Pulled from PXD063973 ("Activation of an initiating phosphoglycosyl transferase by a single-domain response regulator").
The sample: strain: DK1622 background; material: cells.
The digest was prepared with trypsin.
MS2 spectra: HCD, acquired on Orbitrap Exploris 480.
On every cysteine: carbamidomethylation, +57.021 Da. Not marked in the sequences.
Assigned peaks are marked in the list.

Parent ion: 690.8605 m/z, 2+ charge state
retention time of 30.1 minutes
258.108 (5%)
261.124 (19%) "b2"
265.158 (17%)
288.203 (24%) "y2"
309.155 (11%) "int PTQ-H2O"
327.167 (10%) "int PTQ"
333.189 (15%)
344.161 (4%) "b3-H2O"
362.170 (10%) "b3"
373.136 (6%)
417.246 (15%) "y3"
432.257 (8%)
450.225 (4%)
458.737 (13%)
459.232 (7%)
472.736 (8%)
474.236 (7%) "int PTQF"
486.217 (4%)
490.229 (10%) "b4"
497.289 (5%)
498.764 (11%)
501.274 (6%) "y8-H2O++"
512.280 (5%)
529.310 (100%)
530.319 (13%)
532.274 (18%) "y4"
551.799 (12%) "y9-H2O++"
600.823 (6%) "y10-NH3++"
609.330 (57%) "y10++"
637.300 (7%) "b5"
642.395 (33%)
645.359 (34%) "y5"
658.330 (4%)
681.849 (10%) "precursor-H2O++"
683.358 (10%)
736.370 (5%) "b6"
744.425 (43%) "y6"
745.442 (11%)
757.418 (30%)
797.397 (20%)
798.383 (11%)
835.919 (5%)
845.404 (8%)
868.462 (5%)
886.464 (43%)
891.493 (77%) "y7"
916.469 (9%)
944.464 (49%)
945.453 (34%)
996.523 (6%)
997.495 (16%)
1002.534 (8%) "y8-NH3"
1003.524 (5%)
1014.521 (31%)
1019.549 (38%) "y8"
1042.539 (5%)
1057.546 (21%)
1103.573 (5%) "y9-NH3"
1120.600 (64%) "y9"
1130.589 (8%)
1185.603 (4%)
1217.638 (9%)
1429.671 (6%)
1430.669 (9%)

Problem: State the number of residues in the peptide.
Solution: It has 11 residues.

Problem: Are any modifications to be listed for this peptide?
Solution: No reportable modification.

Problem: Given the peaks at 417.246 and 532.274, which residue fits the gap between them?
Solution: The gap equals 115.028 and corresponds to aspartate (D), which has a residue mass of 115.027.

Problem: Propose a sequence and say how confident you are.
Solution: {"YPTQFVIDELR": "99%"}
Likely interfering peptide: VLFHGENFLQEDLPVGTR/3 at m/z 691.02, with 333.189 y3, 432.257 y4, 497.289 b4, 529.310 y5, 642.395 y6, 757.418 y7, 797.397 b7, 886.464 y8, 944.464 b8, 1014.521 y9, 1057.546 b9, 1185.603 b10, 1429.671 b12